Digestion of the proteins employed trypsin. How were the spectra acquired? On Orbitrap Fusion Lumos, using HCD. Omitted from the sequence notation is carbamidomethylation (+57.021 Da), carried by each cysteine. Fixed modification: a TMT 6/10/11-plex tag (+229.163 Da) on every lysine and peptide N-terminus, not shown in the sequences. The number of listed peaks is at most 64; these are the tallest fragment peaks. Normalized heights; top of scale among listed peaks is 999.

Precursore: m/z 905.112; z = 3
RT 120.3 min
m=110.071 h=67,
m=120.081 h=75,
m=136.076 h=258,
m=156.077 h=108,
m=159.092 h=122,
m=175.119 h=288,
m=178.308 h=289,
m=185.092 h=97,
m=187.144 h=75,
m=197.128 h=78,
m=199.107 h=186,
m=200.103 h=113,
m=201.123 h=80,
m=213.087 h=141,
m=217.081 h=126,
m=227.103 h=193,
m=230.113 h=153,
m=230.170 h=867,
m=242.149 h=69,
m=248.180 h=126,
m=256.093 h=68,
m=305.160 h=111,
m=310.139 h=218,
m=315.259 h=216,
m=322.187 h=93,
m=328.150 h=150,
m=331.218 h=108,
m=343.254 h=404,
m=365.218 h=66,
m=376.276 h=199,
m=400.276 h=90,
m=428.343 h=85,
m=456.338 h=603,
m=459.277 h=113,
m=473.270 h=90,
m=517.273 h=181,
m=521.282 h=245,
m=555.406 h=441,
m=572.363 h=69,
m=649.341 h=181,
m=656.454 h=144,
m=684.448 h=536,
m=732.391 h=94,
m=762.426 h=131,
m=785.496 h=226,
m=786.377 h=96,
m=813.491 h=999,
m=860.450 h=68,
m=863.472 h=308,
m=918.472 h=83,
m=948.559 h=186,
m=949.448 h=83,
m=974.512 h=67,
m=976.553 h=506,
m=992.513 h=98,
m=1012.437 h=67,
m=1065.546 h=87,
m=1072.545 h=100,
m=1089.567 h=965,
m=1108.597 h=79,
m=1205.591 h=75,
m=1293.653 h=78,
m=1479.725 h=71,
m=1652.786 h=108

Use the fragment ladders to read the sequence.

Charge 3+ and m/z 905.112 put the neutral mass of the precursor at 2712.314 Da.

In the y series, reading runs from the C-terminus and begins at water plus a proton (19.018):
y1 175.119: +156.101 = R
y2 322.187: +147.068 = F
y4 521.282: +199.095 = tentatively A + Q, order unknown
y5 649.341: +128.059 = Q
y6 762.426: +113.085 = L/I
y7 863.472: +101.046 = T
y8 992.513: +129.041 = E
y9 1089.567: +97.054 = P
From the last y ion to the intact peptide (MH+): 1623.75 = a gap that this step does not resolve

b series, reading in from the N-terminus, initial value a proton (1.007):
b1 343.254: +342.247 = L/I with the terminal +229.16
b2 456.338: +113.084 = L/I
b3 555.406: +99.068 = V
b4 684.448: +129.042 = E
b5 813.491: +129.043 = E
b6 976.553: +163.062 = Y

b 976.553 plus y 1089.567 differs from the neutral mass plus two protons by 648.21 = a gap that this step does not resolve

Together the steps give LLVEEY<648.21>PETLQ<199.095>FR, with each open stretch written as its mass. I and L are not distinguished.

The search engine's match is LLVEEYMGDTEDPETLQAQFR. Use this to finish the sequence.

648.21 = MGDTED (calculated 648.206)
199.095 = AQ (calculated 199.096)
Total: 2712.316 Da calculated, 2712.314 Da from the precursor.

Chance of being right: 0.99
Identified fragments: y1+ at 175.12, y2+ at 322.19, y4+ at 521.28, y5+ at 649.34, y6+ at 762.43, y7+ at 863.47, y8+ at 992.51, y9+ at 1089.57, b1+ at 343.25, b2+ at 456.34, b3+ at 555.41, b4+ at 684.45, b5+ at 813.49, b6+ at 976.55, y2-NH3+ at 305.16, y8-H2O+ at 974.51, y9-NH3+ at 1072.55, a1+ at 315.26, a2+ at 428.34, a4+ at 656.45, a5+ at 785.50, a6+ at 948.56, int. DP-CO at 185.09, int. PE-CO at 199.11, int. QA at 200.10, int. DP at 213.09, int. DT at 217.08, int. PE at 227.10, int. LQ at 242.15, int. PET-H2O at 310.14, int. PET at 328.15, imm F at 120.08, imm Y at 136.08, whole tag at 230.17